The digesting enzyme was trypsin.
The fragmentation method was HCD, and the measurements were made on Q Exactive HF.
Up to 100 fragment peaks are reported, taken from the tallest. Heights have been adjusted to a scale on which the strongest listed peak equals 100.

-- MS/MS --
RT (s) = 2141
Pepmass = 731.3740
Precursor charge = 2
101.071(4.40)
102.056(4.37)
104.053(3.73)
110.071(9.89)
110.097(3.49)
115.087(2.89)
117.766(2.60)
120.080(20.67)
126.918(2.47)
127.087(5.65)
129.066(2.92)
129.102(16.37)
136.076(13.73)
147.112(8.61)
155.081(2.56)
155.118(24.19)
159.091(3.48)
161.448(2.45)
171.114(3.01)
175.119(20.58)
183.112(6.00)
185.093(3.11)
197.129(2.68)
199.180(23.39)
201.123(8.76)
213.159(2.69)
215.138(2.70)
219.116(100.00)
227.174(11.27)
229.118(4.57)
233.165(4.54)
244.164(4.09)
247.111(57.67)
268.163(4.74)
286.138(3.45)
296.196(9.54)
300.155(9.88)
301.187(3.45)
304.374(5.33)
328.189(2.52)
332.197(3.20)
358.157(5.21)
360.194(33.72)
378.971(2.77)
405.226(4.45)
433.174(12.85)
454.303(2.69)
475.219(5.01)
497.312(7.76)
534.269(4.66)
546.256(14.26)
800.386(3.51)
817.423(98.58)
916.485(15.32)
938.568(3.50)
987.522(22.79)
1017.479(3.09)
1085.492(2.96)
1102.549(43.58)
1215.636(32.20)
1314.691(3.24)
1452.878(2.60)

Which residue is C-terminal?
That is arginine (R).

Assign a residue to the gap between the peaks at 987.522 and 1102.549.
Observed 115.027, residue mass 115.027, matched to aspartate (D).

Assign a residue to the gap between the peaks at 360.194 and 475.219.
The gap is 115.025, which matches aspartate (D), residue mass 115.027.

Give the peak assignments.
175.119 -> y1; 405.226 -> y3; 534.269 -> y4; 817.423 -> y7; 916.485 -> y8; 987.522 -> y9; 1102.549 -> y10; 1215.636 -> y11; 1314.691 -> y12; 247.111 -> b2; 360.194 -> b3; 475.219 -> b4; 546.256 -> b5; 800.386 -> y7-17; 183.112 -> b2-64; 296.196 -> b3-64; 219.116 -> a2; 332.197 -> a3; 171.114 -> int. AV; 185.093 -> int. PS; 197.129 -> int. VP; 201.123 -> int. ID-28; 213.159 -> int. VI; 229.118 -> int. ID; 268.163 -> int. AVP; 286.138 -> int. DAV; 300.155 -> int. IDA; 102.056 -> imm. E; 104.053 -> imm. M

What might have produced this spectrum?
M(+15.99)VIDAVPSVEMVR (prob. 99%)

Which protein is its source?
glutamate-1-semialdehyde 2,1-aminomutase (PCOR1329_LOCUS13405, A0ABN9QQ86, Prorocentrum cordatum), residues 192 to 204; it is shared, with other genes numbering 1.

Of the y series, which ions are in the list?
y1, y3, y4, y7, y8, y9, y10, y11 and y12.

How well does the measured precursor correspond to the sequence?
That is an error of -2.2 ppm, since the calculated m/z is 731.3756.